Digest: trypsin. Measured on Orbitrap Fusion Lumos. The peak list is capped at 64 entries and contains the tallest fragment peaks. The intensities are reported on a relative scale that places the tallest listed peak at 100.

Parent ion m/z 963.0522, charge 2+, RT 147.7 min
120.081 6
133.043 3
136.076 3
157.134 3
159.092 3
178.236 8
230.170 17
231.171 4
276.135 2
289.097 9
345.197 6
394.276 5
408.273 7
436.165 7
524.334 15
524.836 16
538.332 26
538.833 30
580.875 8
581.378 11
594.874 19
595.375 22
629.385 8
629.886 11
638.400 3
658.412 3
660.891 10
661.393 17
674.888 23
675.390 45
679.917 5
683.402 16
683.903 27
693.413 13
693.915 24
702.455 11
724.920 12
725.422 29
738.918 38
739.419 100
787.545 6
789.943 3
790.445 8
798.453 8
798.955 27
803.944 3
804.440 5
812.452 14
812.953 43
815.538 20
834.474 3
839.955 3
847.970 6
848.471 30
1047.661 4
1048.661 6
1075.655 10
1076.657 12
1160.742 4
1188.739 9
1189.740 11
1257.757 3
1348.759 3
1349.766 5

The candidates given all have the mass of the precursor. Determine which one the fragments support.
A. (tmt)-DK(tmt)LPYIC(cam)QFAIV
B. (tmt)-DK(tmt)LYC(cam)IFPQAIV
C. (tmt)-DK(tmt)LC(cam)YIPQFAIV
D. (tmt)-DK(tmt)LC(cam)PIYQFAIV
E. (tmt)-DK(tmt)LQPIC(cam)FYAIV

A fits best. Totals of matched b and y ions: 12 for A, 6 for B, 9 for C, 9 for D and 6 for E.

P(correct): 99%
Peak annotations: 231.171: y(2), 345.197: b(1), 702.455: b(2), 815.538: b(3), 1075.655: b(5), 1188.739: b(6), 594.874: b(6)++, 1348.759: b(7), 674.888: b(7)++, 738.918: b(8)++, 812.452: b(9)++, 847.970: b(10)++, 803.944: b(9)-NH3++, 787.545: a(3), 1047.661: a(5), 1160.742: a(6), 436.165: int(C(cam)QF), 120.081: imm F, 133.043: imm C(cam), 136.076: imm Y, 230.170: whole tag, 595.375: b(6)++ M+1, 804.440: b(9)-NH3++ M+1, 1076.657: b(5) M+1, 1189.740: b(6) M+1